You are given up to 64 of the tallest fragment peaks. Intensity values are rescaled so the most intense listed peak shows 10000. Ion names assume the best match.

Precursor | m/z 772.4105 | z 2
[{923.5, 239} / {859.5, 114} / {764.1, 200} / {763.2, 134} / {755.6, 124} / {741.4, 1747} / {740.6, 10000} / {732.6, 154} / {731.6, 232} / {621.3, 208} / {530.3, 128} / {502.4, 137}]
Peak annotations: 621.3 [y5] | 530.3 [b3 +[TMT6plex]-SNV] | 923.5 [b6 +M[Oxidation]FV]
Potential peptides:
1) [TMT6plex]-SNVM[Oxidation]FVPYVSR (0.60)
2) something else (0.40)
Precursor neutral mass: 1542.806 Da

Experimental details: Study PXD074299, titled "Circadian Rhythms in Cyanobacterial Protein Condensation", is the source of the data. Sample from Synechococcus elongatus PCC 7942 = FACHB-805. The study asks how the circadian clock controls glycogen metabolism in the cyanobacterium Synechococcus elongatus PCC 7942, focusing on rhythmic condensation of glycogen synthase GlgA. Cells collected at dawn and dusk were separated into insoluble pellet and soluble supernatant fractions, and their proteomes were compared by TMT-labelled quantitative proteomics. The digestion used trypsin. Fragmentation by CID; spectra measured on Orbitrap Fusion Lumos. Fragment m/z values are accurate only to about 0.5.